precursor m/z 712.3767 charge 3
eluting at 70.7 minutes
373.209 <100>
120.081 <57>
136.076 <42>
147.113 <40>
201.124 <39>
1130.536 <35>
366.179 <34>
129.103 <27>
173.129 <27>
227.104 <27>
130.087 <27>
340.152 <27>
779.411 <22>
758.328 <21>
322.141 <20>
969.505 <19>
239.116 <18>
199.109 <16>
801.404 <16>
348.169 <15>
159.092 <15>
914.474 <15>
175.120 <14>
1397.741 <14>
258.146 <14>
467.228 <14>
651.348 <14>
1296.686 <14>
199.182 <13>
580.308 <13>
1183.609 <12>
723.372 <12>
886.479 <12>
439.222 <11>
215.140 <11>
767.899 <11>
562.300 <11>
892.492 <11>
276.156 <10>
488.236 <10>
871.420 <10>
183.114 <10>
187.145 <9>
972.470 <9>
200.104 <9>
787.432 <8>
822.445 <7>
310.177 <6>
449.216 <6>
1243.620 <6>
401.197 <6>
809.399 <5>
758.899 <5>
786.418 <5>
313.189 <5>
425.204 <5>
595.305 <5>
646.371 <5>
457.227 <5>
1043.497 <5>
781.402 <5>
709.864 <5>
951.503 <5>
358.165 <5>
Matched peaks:
147.113: y1
276.156: y2
373.209: y3
809.399: y7
972.470: y8
1043.497: y9
1130.536: y10
1243.620: y11
366.179: b3
467.228: b4
580.308: b5
651.348: b6
779.411: b7
892.492: b8
129.103: y1-H2O
130.087: y1-NH3
258.146: y2-H2O
348.169: b3-H2O
449.216: b4-H2O
562.300: b5-H2O
201.124: a2
187.145: int TL-CO
199.109: int PE-CO
200.104: int AQ
215.140: int TL
227.104: int PE
239.116: int HT
313.189: int LAQ
322.141: int SAY
136.076: immonium Y
Top hit: DIHTLAQLISAYSLVDPEK + a sodium ion in place of a proton (+21.982 Da) (site open), 0.90
Protein match: Signal recognition particle subunit SRP72 (SRP72, O76094) | Location: 480-498 | Neutral mass: 2134.108 Da

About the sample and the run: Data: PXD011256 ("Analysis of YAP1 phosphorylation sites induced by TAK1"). The sample comes from Homo sapiens. The sample: strain: HEK293T; material: cells; genotype: Flag-YAP with HA-TAK1 overexpression; extract: anti-Flag immunoprecipitate (YAP). The proteins underwent trypsin digestion. How were the spectra acquired? On LTQ Orbitrap Elite, using HCD.